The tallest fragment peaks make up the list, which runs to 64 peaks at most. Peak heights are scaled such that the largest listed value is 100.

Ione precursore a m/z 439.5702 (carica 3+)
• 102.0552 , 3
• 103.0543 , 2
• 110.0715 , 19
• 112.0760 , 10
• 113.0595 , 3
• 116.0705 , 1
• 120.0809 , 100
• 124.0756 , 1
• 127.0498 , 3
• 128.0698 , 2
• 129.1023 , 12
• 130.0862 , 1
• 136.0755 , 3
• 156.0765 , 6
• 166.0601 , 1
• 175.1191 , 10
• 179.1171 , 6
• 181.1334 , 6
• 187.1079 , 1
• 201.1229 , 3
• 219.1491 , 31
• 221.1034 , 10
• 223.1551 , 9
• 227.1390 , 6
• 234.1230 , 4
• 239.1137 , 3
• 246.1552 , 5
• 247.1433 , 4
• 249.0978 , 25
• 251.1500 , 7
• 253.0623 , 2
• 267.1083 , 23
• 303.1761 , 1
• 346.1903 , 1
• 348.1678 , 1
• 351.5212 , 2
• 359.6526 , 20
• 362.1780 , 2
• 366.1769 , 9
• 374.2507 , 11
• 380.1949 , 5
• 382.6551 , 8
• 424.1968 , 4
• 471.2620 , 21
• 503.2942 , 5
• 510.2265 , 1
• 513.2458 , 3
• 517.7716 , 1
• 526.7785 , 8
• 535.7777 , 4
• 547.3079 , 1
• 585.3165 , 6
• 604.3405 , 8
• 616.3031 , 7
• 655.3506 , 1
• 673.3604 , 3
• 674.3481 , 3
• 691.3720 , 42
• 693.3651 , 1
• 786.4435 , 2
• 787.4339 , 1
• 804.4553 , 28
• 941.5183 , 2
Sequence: FVEHISTEKAR
Estimated confidence: secure
Also possible: none
Formula: C58H93N17O18; Theoretical neutral mass: 1315.6884 Da
Assignments: [(120.0809, "immonium F"), (691.3720, "y6"), (219.1491, "a2"), (804.4553, "y7"), (249.0978, "internal EH-18"), (267.1083, "internal EH"), (471.2620, "y8(2+)"), (110.0715, "immonium H"), (374.2507, "y3"), (175.1191, "y1"), (366.1769, "internal VEH"), (223.1551, "internal HI-28"), (604.3405, "y5"), (526.7785, "y9-18(2+)"), (251.1500, "internal HI"), (179.1171, "y3-17(2+)"), (585.3165, "y10(2+)"), (246.1552, "y2"), (380.1949, "internal EHI"), (503.2942, "y4"), (535.7777, "y9(2+)"), (247.1433, "b2"), (674.3481, "y6-17"), (102.0552, "immonium E"), (201.1229, "internal IS"), (673.3604, "y6-18"), (239.1137, "internal EH-28"), (513.2458, "b4"), (786.4435, "y7-18"), (941.5183, "y8"), (787.4339, "y7-17"), (346.1903, "y6(2+)"), (348.1678, "internal VEH-18")]

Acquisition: The protein sample was treated with trypsin for digestion. Acquisition was done on Q Exactive.